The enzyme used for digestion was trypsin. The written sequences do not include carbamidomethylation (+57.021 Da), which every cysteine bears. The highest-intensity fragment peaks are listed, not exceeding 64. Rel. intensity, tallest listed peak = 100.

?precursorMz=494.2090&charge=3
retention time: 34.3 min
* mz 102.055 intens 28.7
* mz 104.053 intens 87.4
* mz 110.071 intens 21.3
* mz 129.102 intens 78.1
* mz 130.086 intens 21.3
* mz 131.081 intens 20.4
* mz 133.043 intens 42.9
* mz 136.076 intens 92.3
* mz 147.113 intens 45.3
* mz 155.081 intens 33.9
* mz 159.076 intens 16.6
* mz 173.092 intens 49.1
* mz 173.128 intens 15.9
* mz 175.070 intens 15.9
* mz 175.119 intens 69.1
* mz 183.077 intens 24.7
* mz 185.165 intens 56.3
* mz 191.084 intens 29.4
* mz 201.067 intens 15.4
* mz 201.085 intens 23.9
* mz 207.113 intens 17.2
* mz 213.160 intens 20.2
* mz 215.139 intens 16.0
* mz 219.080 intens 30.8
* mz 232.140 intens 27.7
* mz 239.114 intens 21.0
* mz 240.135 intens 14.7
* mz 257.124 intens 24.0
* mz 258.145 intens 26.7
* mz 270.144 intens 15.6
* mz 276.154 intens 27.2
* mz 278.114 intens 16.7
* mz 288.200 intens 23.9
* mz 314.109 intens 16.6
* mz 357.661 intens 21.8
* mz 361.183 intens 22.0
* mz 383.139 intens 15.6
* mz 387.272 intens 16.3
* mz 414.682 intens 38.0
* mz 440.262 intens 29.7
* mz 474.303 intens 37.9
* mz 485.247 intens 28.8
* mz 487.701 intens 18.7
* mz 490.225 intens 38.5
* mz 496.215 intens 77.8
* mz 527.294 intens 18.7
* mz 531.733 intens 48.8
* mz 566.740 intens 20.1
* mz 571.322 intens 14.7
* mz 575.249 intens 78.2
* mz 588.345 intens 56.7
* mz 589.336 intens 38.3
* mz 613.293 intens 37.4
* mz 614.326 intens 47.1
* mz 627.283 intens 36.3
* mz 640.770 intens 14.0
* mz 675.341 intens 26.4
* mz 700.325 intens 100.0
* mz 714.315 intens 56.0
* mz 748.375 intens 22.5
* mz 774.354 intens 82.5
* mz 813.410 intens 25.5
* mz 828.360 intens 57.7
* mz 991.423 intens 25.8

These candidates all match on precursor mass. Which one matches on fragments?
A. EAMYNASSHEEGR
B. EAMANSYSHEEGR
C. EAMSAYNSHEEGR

The answer is C. b and y ions matched: 10 for A, 10 for B and 15 for C.

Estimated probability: 0.99
Matched peaks: y1 at 175.12, y2 at 232.14, y3 at 361.18, y4 at 490.23, y5 at 627.28, y6 at 714.32, y6++ at 357.66, y7 at 828.36, y7++ at 414.68, y8 at 991.42, y8++ at 496.22, y9++ at 531.73, y10++ at 575.25, y11++ at 640.77, b2 at 201.09, y8-NH3++ at 487.70, y10-NH3++ at 566.74, b2-H2O at 183.08, a1 at 102.06, a2 at 173.09, int. SA-CO at 131.08, int. SA at 159.08, int. MS-CO at 191.08, int. MS at 219.08, int. YN at 278.11, Imm-M at 104.05, Imm-H at 110.07, Imm-Y at 136.08
Another precursor seems to contribute: VLCSSPAPR/2 at m/z 493.76, with b2 at 213.16, y4 at 440.26, y5 at 527.29, y6 at 614.33, y7 at 774.35